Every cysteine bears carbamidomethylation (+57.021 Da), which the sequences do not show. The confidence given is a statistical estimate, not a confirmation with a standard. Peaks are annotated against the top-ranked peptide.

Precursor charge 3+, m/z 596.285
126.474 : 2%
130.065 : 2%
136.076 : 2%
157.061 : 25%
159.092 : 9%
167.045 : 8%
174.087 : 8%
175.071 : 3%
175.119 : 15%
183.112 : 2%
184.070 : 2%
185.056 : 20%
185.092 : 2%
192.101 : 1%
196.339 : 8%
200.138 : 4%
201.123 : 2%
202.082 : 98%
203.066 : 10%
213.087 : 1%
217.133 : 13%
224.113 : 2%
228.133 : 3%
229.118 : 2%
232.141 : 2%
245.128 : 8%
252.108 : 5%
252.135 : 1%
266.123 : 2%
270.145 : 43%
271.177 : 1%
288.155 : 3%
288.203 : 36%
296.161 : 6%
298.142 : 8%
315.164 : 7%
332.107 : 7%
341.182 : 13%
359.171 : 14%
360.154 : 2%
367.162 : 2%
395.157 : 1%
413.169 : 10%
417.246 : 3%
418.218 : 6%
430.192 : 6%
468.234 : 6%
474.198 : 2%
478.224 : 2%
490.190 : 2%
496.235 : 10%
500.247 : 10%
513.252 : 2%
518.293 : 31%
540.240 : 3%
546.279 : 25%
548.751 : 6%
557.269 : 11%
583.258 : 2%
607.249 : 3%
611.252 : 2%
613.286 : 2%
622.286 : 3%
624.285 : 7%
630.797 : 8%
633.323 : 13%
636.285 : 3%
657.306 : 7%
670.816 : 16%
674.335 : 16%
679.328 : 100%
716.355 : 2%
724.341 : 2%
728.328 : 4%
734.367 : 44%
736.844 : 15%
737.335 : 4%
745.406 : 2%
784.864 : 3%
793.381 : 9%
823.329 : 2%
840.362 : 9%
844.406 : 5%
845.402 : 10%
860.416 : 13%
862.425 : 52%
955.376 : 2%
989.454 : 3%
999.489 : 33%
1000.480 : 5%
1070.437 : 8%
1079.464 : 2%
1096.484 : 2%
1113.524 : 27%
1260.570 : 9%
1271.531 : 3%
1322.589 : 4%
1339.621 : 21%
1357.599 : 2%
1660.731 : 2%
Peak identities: a2 = 174.087, y1 = 175.119, b2-H2O = 184.070, b2-NH3 = 185.056, DP-CO internal = 185.092, NL-CO internal = 200.138, LD-CO internal = 201.123, b2 = 202.082, DP internal = 213.087, PF-CO internal = 217.133, NH-CO internal = 224.113, NL internal = 228.133, LD internal = 229.118, PF internal = 245.128, NH internal = 252.108, HQ internal = 266.123, y2-NH3 = 271.177, y2 = 288.203, b3-NH3 = 298.142, b3 = 315.164, y6-NH3 2+ = 359.171, DPF internal = 360.154, b4-NH3 = 413.169, y3 = 417.246, b4 = 430.192, DPFN internal = 474.198, y8 2+ = 500.247, y4 = 518.293, y9-NH3 2+ = 548.751, y9 2+ = 557.269, y10-NH3 2+ = 622.286, PFNHQ internal = 624.285, y10 2+ = 630.797, y5 = 633.323, y11-NH3 2+ = 670.816, y11 2+ = 679.328, y6-H2O = 716.355, y12-NH3 2+ = 728.328, y6 = 734.367, y12 2+ = 736.844, y13-NH3 2+ = 784.864, y13 2+ = 793.381, y7-H2O = 844.406, y7-NH3 = 845.402, y7 = 862.425, y8 = 999.489, y9-NH3 = 1096.484, y9 = 1113.524, y11-H2O = 1339.621
ID: SNLDPFNHQTDTELR
ID confidence: confident, 99%
Calculated mass: 1785.8282 Da
Bond coverage: 13 of 14
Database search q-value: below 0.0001
Observed mass: 1785.833 Da

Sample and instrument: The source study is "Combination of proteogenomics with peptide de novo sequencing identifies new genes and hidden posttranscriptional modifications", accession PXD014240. The sample comes from Sordaria macrospora. Sample details: strain: R19027 (wild type); genotype: wild type; genome: PRJNA391581; material: mycelium; time: 7 days; medium: BMM liquid medium; method: trypsin digestion, pH 8. Digestion: trypsin.